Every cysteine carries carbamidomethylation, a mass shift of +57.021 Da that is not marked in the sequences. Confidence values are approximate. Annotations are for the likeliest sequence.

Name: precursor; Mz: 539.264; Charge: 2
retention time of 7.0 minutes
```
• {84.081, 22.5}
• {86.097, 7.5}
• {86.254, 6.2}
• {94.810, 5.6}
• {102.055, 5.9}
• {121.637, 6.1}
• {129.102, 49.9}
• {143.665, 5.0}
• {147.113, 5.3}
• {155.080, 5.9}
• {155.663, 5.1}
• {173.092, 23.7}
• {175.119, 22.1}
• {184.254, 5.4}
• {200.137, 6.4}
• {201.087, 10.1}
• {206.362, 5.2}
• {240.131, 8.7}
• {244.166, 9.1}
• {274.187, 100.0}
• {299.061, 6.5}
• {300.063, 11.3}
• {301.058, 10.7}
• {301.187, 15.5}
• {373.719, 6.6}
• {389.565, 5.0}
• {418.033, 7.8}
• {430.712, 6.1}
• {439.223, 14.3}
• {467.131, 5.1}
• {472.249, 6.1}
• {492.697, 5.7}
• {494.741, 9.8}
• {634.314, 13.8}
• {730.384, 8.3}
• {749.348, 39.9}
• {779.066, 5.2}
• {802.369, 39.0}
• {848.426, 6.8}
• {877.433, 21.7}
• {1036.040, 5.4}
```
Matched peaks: immonium K-17 84.081, immonium E 102.055, y(1)-18 129.102, y(1) 147.113, a(2) 173.092, b(2) 201.087, y(2) 244.166, y(3) 301.187, y(8)-17^2 430.712, y(8)^2 439.223, y(9)-18^2 494.741, y(6) 634.314, y(7) 749.348, y(8) 877.433
Match: AEKDFGEGPK - 99%
Matched intensity: 44%
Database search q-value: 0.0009
Source protein: Small ribosomal subunit protein uS10 domain-containing protein (ASPBRDRAFT_42462, A0A1L9UM08)
Protein's organism: Aspergillus brasiliensis

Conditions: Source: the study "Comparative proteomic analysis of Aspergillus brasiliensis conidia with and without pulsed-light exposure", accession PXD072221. The sample was sourced from Aspergillus brasiliensis CBS 101740. Experimental condition: strain: CBS 101740; material: conidia; treatment: pulsed light; dose: 1.24 J/cm2. Digestion: trypsin. Measurements were performed with Q Exactive HF as the instrument.